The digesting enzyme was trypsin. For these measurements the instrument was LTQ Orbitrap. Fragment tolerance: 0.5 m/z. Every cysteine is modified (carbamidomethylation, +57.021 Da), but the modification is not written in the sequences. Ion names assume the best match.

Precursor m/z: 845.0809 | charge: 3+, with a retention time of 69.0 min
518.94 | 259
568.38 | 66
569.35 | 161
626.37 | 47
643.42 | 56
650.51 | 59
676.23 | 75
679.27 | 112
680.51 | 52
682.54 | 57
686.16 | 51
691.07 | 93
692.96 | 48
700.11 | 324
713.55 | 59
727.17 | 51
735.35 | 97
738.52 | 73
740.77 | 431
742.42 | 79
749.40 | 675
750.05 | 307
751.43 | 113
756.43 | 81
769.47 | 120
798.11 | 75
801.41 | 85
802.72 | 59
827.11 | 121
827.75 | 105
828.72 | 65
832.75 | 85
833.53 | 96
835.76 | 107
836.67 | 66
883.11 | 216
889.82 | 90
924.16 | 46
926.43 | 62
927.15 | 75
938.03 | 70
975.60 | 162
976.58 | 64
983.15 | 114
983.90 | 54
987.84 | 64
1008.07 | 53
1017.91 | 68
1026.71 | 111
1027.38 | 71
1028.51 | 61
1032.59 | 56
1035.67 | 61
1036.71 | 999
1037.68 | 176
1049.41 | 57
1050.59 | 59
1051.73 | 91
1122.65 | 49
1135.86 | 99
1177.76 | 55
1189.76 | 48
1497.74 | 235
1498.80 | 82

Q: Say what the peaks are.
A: y5 at 569.35; y7 at 769.47; y10 at 1036.71; y10²⁺ at 518.94; y11²⁺ at 568.38; y17²⁺ at 889.82; b5 at 643.42; b6 at 756.43; b11²⁺ at 650.51; b12²⁺ at 700.11; b13 at 1497.74; b13²⁺ at 749.40; b14²⁺ at 798.11; b16²⁺ at 883.11; b17²⁺ at 926.43; b18²⁺ at 983.15; b19²⁺ at 1026.71; y7-H2O at 751.43; b5-NH3 at 626.37; b12-H2O²⁺ at 691.07; y10 M+1 at 1037.68; b13 M+1 at 1498.80

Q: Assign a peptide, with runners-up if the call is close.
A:
- FNDEHIPDSPFVVPVASLSDDAR(+6) (high)

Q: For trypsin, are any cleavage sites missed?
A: Missed sites: 0.

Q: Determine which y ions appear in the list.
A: y5, y7, y10, y11 and y17.

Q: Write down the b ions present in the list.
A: b5, b6, b11, b12, b13, b14, b16, b17, b18 and b19.